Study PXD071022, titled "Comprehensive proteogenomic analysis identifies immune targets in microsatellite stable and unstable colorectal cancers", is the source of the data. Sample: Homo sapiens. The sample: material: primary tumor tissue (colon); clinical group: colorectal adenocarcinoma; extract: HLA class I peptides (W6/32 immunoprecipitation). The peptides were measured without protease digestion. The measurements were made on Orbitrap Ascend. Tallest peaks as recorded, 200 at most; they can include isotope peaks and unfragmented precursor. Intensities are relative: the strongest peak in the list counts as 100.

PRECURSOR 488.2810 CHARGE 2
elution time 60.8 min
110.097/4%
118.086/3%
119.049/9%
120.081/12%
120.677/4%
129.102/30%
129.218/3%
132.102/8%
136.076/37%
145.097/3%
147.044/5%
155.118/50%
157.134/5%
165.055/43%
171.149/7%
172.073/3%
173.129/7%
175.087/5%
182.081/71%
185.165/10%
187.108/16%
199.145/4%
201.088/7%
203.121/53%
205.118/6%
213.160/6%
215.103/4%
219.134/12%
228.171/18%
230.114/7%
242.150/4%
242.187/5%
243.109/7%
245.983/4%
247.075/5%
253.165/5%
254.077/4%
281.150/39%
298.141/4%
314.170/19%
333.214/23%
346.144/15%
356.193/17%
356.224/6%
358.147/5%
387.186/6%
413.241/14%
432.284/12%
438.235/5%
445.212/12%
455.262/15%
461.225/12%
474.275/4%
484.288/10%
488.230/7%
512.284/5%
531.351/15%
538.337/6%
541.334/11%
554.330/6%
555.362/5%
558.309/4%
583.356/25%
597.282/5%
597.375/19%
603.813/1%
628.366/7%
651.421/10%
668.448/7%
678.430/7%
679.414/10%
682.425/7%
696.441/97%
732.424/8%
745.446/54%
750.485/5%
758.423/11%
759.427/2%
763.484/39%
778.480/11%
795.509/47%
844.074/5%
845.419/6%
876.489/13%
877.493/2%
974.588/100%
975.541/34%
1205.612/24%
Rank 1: VMDVVVKSV
Assignment confidence: very strong
PTMs: none; Monoisotopic mass: 974.5471 Da; Precursor error: +0.4 ppm; Intensity explained: 17%; Cleavages seen: 8 of 8; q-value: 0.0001; Observed mass: 974.547 Da
Ions assigned: y1 118.086 | y2-18 187.108 | a2 203.121 | y2 205.118 | y3 333.214 | b3 346.144 | y4 432.284 | b4 445.212 | y5 531.351 | y7 745.446 | y8 876.489 | y8 iso1 877.493